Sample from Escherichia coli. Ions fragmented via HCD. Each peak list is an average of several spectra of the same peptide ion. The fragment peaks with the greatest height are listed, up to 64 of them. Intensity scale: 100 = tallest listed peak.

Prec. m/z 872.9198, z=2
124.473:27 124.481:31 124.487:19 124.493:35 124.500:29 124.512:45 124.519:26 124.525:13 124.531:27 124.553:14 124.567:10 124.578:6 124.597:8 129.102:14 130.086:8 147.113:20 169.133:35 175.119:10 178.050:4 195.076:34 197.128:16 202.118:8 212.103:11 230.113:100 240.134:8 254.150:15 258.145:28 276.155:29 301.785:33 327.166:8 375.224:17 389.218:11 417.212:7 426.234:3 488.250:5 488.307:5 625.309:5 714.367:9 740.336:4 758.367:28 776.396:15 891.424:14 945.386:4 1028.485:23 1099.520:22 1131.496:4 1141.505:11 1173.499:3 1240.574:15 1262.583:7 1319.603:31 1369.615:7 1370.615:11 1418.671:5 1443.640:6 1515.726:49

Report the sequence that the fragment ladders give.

Taking the precursor at m/z 872.9198 with its charge of 2+, we get a neutral mass of 1743.825 Da.

y ions, from the C-terminus, starting at water plus a proton (19.018):
y1 147.113: +128.095 = K
y2 276.155: +129.042 = E
y3 375.224: +99.069 = V
y4 488.307: +113.083 = L/I
y(n) 776.396: +288.089 = a stretch of undetermined residues
y(n) 891.424: +115.028 = D
y(n) 1028.485: +137.061 = H
y(n) 1099.520: +71.035 = A
y(n) 1262.583: +163.063 = Y
y(n) 1319.603: +57.020 = G
y(n) 1418.671: +99.068 = V
y(n) 1515.726: +97.055 = P
What remains between the final y ion and the whole peptide (MH+)? 229.11 = a gap that could be Q + T

The b ions, taken from the N-terminus, build up from a proton (1.007):
b2 230.113: +229.106 = a gap that could be Q + T
b3 327.166: +97.053 = P
b4 426.234: +99.068 = V
b(n) 1370.615: +944.381 = a stretch of undetermined residues
Beyond the last b ion, up to the whole peptide (MH+, less water): 356.21 = a stretch of undetermined residues

Combined: [gap 229.106]PVGYAHD[gap 288.089]LVEK. These steps give only the mass of each gap. Any L could be I.

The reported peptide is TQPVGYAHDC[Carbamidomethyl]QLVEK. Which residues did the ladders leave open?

TQ accounts for the 229.106 gap (calc. 229.106).
C[Carbamidomethyl]Q accounts for the 288.089 gap (calc. 288.089).
The whole peptide comes to 1743.825 Da, against 1743.825 measured.

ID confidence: 99%
Identified fragments: y1 (147.113), y2 (276.155), y3 (375.224), y4 (488.307), y6 (776.396), y7 (891.424), y8 (1028.485), y9 (1099.520), y10 (1262.583), y11 (1319.603), y12 (1418.671), y13 (1515.726), y13²⁺ (758.367), b2 (230.113), b3 (327.166), b4 (426.234), b12 (1370.615), y1-H2O (129.102), y1-NH3 (130.086), y2-H2O (258.145), b2-H2O (212.103), a2 (202.118), internal PV-CO (169.133), internal PV (197.128), internal PVG (254.150), internal PVGY (417.212), internal PVGYA (488.250), internal PVGYAH (625.309)